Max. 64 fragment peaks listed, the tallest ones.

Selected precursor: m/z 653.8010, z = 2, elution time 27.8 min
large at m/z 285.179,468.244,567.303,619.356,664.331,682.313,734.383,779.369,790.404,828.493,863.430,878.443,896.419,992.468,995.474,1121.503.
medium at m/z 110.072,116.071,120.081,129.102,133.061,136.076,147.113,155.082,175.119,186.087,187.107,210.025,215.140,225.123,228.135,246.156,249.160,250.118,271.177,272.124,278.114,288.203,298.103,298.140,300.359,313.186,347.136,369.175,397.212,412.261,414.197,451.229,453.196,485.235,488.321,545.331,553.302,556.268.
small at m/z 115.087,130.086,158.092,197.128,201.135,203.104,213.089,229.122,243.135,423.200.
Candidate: ANEEEDMSLLR (confidence 0.99)
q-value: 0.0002; Source protein: SET domain-containing protein (CHLRE_13g581900v5, A0A2K3D0F0); Taxon: Chlamydomonas reinhardtii; Measured neutral mass: 1305.587 Da
Peak annotations:
m/z 158.092: a2
m/z 175.119: y1
m/z 186.087: b2
m/z 271.177: y2-NH3
m/z 288.203: y2
m/z 298.103: b3-NH3
m/z 488.321: y4
m/z 619.356: y5
m/z 734.383: y6
m/z 863.430: y7
m/z 992.468: y8
m/z 1121.503: y9

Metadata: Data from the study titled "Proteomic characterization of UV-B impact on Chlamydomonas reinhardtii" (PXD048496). Origin (species): Chlamydomonas reinhardtii. Cells disrupted with glass beads; membrane-enriched pellet solubilized in SDS/Laemmli, stacked in NuPAGE gel, in-gel trypsin digestion; nanoLC-MS/MS on a C18 column with 120-min gradient, Q Exactive HF, label-free. Recorded for this sample: material: cells, membrane-enriched pellet; treatment: UV-B; time: 16 h; medium: High Salt Medium. Peptides were produced with trypsin as the protease. Which instrument? Q Exactive HF.